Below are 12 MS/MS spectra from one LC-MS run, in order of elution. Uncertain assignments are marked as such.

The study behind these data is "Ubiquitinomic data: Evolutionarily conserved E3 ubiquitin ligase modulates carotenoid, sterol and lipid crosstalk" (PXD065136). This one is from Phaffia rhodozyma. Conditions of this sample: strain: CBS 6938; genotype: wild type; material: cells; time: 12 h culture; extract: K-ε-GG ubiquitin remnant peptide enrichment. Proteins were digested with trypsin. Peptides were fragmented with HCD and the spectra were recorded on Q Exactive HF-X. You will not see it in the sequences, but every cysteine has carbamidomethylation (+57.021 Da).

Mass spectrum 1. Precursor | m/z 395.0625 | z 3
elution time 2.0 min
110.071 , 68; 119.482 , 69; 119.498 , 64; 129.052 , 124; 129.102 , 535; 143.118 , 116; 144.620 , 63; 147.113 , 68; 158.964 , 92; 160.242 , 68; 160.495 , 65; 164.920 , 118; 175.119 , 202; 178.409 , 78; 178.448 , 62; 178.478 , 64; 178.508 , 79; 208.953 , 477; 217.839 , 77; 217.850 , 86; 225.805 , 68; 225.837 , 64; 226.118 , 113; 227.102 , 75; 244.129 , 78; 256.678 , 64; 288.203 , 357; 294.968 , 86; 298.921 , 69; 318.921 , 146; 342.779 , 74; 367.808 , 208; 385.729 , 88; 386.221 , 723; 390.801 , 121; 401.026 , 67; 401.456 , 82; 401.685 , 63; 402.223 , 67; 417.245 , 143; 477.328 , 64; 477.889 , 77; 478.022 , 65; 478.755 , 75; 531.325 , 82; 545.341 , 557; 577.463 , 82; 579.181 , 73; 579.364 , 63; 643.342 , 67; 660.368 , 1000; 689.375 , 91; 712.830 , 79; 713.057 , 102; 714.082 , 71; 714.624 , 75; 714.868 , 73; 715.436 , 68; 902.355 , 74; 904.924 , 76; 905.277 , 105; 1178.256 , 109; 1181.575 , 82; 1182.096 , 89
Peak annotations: -
Top hit: no peptide assigned

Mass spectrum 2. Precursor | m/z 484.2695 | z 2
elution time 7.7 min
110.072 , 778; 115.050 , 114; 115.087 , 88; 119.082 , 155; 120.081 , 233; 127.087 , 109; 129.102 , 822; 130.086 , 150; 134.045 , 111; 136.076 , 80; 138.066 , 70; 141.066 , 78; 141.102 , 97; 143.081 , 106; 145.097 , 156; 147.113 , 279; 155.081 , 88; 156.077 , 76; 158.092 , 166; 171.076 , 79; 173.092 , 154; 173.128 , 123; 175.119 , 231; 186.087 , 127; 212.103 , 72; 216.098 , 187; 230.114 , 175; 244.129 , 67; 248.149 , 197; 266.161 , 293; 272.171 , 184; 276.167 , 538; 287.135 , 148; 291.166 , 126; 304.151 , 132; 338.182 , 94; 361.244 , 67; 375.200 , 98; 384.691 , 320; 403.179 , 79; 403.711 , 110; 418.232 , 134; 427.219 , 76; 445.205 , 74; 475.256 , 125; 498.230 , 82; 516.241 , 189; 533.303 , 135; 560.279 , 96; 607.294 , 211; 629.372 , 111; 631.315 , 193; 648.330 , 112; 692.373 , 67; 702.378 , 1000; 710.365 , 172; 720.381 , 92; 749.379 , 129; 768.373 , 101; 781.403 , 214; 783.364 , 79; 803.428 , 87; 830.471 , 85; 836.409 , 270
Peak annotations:
- 175.119: y(1) +R
- 276.167: y(2) +T
- 702.378: y(6)
- 830.471: y(7) +K
- 266.161: b(2) +HK
- 692.373: b(6)
- 158.092: y(1)-NH3
- 244.129: y(4)-NH3++
- 248.149: b(2)-H2O
- 427.219: int(PTLD)
- 110.072: imm. H
Top hit: HKPTLDTR
Assignment confidence: about even, 55%

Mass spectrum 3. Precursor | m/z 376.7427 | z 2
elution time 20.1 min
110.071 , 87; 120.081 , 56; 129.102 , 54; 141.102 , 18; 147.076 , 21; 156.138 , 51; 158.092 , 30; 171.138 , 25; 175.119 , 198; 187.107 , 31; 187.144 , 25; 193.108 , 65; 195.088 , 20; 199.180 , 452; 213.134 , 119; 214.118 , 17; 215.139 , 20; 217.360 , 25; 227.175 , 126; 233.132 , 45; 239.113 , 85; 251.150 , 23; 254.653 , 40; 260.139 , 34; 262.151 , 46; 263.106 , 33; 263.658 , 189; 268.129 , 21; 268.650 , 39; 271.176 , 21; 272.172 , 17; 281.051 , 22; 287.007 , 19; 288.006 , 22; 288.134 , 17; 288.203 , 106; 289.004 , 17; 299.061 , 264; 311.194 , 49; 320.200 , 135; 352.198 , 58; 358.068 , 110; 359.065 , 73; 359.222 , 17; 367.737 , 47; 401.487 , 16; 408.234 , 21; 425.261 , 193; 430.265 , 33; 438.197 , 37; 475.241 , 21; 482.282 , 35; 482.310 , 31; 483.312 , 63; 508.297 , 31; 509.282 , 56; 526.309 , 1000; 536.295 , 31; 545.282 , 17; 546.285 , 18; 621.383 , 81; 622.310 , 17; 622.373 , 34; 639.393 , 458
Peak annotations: -
Top hit: none found

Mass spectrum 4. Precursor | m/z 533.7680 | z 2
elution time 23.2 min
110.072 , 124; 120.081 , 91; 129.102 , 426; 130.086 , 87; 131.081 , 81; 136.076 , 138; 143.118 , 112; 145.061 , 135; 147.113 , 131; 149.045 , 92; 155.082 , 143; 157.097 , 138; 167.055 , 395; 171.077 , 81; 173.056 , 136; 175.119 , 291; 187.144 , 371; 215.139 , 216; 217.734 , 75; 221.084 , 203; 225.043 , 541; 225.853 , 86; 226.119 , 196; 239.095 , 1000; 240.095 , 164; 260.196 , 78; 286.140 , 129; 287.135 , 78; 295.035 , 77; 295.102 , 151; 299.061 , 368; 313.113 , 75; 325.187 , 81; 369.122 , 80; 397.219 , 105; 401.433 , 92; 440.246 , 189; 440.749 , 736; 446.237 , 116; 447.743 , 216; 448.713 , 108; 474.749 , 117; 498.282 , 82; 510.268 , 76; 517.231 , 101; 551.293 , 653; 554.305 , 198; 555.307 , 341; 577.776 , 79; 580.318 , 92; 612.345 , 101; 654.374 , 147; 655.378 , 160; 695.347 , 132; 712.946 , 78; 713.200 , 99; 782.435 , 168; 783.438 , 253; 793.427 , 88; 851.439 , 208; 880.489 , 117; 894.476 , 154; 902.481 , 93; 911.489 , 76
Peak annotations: -
Top hit: not identified

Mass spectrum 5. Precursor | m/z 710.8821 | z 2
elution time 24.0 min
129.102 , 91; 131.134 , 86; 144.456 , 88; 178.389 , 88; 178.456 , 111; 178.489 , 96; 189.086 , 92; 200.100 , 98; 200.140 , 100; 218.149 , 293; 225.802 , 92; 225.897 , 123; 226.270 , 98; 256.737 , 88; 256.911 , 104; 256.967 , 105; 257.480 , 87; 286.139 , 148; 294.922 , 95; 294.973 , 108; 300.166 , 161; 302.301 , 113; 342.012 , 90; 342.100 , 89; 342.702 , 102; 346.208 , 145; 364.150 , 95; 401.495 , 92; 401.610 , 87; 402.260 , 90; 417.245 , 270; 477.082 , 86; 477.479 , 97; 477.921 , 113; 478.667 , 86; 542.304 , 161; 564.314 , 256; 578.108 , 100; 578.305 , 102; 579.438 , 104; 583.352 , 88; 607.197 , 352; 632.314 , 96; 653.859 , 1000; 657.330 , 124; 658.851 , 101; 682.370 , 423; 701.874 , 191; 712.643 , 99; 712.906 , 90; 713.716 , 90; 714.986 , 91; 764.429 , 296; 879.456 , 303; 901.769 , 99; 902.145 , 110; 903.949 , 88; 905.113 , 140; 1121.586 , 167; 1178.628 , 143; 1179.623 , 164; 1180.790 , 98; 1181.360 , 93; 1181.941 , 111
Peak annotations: -
Top hit: no reliable match

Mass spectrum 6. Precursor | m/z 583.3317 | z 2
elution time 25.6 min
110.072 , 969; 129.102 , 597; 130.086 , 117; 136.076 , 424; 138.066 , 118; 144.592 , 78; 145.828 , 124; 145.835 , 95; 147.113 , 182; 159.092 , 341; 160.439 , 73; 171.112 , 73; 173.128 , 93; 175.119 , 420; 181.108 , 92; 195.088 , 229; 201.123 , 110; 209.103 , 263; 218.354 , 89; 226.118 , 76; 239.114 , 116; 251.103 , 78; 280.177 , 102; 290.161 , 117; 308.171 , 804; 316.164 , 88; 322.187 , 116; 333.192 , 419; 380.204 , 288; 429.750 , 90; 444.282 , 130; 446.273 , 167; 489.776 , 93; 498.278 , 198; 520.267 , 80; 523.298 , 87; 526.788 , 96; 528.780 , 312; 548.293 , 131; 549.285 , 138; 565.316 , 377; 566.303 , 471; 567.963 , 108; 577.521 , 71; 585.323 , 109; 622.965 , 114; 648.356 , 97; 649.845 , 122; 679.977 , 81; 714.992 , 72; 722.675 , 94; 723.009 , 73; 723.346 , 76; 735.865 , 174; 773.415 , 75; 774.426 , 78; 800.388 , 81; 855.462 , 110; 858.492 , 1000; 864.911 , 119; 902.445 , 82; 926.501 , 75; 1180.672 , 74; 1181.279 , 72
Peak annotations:
- 147.113: y(1) +K
- 549.285: y(5)
- 648.356: y(6) +V
- 858.492: y(8) +PL
- 429.750: y(8)++
- 498.278: y(9)++ +H
- 526.788: y(10)++ +G
- 171.112: b(2) +IG
- 308.171: b(3) +H
- 129.102: y(1)-H2O
- 130.086: y(1)-NH3
- 316.164: y(6)-NH3++
- 290.161: b(3)-H2O
- 280.177: a(3)
- 110.072: imm. H
Top hit: IGHPLVTATEK
Assignment confidence: highly likely, 90%
Cleavages seen: 6 of 10; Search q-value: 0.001

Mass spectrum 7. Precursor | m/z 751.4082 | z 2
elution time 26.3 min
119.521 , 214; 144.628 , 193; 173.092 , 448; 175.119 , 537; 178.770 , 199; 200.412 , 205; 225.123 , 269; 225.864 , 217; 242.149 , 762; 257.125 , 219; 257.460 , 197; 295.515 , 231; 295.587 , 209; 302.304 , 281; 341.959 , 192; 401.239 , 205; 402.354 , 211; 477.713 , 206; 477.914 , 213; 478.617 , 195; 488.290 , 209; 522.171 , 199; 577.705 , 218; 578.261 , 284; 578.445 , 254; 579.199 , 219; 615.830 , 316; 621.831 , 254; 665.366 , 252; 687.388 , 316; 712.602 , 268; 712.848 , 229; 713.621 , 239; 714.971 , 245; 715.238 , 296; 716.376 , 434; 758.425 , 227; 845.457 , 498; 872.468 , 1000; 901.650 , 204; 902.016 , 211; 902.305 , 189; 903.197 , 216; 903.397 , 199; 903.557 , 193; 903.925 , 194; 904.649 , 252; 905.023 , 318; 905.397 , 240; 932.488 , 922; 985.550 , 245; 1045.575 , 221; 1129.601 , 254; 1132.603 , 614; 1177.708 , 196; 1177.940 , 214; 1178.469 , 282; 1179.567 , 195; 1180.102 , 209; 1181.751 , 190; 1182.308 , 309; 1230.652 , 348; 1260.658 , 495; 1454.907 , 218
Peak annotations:
- 175.119: y(1) +R
- 716.376: y(7)
- 872.468: y(9) +GV
- 985.550: y(10) +I
- 1129.601: y(12) +GS
- 1230.652: y(13) +T
- 615.830: y(13)++
- 665.366: y(14)++ +V
- 173.092: b(2) +TA
Top hit: TAVTGSIGVGGQGNKR
Assignment confidence: highly likely, 90%
Cleavages seen: 7 of 15; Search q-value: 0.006

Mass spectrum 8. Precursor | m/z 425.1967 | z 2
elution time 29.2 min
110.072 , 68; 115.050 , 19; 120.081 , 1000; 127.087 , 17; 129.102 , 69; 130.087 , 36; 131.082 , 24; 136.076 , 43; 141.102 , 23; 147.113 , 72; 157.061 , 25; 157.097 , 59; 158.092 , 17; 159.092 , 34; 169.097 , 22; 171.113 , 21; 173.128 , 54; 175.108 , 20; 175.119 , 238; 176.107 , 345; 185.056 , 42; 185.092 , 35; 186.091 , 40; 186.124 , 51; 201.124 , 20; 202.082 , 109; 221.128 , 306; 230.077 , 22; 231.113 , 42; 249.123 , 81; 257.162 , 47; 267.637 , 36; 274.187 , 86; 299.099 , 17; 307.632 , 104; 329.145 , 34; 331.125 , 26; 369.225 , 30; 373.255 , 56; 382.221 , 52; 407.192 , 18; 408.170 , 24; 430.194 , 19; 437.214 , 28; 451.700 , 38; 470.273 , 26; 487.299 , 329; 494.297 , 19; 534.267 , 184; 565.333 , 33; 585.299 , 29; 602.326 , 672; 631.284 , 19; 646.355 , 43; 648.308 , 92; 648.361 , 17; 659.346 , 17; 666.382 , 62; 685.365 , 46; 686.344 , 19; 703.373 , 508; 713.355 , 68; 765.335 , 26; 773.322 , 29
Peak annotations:
- 175.119: y(1) +R
- 437.214: y(3) +FD
- 534.267: y(4) +P
- 267.637: y(4)++
- 648.308: y(5) +N
- 202.082: b(2) +SN
- 158.092: y(1)-NH3
- 631.284: y(5)-NH3
- 185.056: b(2)-NH3
- 299.099: b(3)-NH3
- 120.081: imm. F
Top hit: SNNPFDR
Assignment confidence: about even, 55%

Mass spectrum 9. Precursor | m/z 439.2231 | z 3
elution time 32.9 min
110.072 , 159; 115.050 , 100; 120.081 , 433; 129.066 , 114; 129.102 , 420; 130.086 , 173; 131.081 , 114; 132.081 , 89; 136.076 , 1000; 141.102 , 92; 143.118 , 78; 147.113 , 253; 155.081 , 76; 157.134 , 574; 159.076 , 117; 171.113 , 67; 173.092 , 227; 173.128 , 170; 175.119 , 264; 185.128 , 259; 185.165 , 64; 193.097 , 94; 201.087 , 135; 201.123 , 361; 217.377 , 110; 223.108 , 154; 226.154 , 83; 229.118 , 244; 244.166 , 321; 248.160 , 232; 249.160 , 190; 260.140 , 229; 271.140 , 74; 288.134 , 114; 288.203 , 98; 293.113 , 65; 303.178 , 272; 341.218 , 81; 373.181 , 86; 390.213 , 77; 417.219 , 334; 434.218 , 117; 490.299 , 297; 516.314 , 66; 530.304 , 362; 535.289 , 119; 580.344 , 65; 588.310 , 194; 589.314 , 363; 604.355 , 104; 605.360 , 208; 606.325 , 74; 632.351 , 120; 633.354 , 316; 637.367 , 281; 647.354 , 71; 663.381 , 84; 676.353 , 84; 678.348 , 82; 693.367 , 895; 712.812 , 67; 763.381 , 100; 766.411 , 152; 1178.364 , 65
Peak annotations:
- 147.113: y(1) +K
- 248.160: y(2) +T
- 490.299: y(3) +K[GG]
- 637.367: y(4) +F
- 766.411: y(5) +E
- 229.118: b(2) +VE
- 129.102: y(1)-H2O
- 130.086: y(1)-NH3
- 201.123: a(2)
- 120.081: imm. F
- 136.076: imm. Y
Top hit: VETGYEFK[GG]TK
Assignment confidence: highly likely, 95%
Cleavages seen: 6 of 9; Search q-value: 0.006

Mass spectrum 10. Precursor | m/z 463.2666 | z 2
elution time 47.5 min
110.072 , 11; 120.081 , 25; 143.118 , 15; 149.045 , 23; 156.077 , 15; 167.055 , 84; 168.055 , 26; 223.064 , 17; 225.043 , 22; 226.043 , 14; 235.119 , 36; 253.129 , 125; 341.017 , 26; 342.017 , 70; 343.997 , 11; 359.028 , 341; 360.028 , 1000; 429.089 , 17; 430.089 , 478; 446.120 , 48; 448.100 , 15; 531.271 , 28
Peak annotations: -
Top hit: no reliable match

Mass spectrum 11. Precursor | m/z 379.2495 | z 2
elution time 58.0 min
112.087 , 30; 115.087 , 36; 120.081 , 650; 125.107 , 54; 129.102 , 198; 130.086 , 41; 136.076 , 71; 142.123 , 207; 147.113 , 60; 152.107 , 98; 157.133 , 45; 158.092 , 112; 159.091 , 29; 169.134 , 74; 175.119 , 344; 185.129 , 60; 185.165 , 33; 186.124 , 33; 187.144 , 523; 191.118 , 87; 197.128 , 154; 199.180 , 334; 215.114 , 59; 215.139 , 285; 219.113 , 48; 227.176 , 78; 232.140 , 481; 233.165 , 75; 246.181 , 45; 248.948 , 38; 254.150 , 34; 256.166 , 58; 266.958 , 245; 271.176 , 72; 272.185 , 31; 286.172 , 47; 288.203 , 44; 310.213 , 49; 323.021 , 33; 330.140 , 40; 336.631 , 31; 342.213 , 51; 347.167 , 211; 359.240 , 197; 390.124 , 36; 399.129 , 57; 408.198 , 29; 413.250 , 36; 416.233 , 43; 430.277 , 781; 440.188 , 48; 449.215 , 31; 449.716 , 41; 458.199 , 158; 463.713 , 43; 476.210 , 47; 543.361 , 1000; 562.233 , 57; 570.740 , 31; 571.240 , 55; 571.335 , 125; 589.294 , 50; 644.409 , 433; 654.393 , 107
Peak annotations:
- 175.119: y(1) +R
- 288.203: y(2) +L
- 359.240: y(3) +A
- 430.277: y(4) +A
- 543.361: y(5) +I
- 272.185: y(5)++
- 644.409: y(6) +T
- 215.139: b(2) +LT
- 158.092: y(1)-NH3
- 271.176: y(2)-NH3
- 342.213: y(3)-NH3
- 413.250: y(4)-NH3
- 197.128: b(2)-H2O
- 310.213: b(3)-H2O
- 187.144: a(2)
- 157.133: int(IA-CO)
- 185.129: int(IA)
- 256.166: int(IAA)
- 112.087: imm. R-NH3
Top hit: LTIAALR
Assignment confidence: almost certain, 98%
Cleavages seen: 6 of 6; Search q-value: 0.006

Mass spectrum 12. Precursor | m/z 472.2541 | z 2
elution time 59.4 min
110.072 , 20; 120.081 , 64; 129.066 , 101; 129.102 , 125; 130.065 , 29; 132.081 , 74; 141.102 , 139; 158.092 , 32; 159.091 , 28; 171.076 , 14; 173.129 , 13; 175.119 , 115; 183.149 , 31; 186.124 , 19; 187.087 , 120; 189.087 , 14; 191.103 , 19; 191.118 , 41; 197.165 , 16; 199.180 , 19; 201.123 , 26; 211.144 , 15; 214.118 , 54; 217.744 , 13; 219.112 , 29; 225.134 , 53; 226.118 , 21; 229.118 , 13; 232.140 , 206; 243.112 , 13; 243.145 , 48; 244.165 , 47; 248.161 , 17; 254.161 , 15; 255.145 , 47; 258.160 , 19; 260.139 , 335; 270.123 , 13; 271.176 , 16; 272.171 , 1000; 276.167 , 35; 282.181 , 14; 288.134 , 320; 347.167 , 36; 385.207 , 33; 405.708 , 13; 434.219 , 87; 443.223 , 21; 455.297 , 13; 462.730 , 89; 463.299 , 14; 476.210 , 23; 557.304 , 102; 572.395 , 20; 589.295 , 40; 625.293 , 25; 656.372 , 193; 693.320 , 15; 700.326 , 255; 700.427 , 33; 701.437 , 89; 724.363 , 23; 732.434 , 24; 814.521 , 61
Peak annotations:
- 175.119: y(1) +R
- 272.171: y(2) +P
- 656.372: y(6)
- 288.134: b(2) +TW
- 557.304: b(5) +VGL
- 158.092: y(1)-NH3
- 254.161: y(2)-H2O
- 255.145: y(2)-NH3
- 270.123: b(2)-H2O
- 260.139: a(2)
- 201.123: int(LD-CO)
- 229.118: int(LD)
- 385.207: int(VGLD)
- 159.091: imm. W
Top hit: TWVGLDPR
Assignment confidence: more likely than not, 70%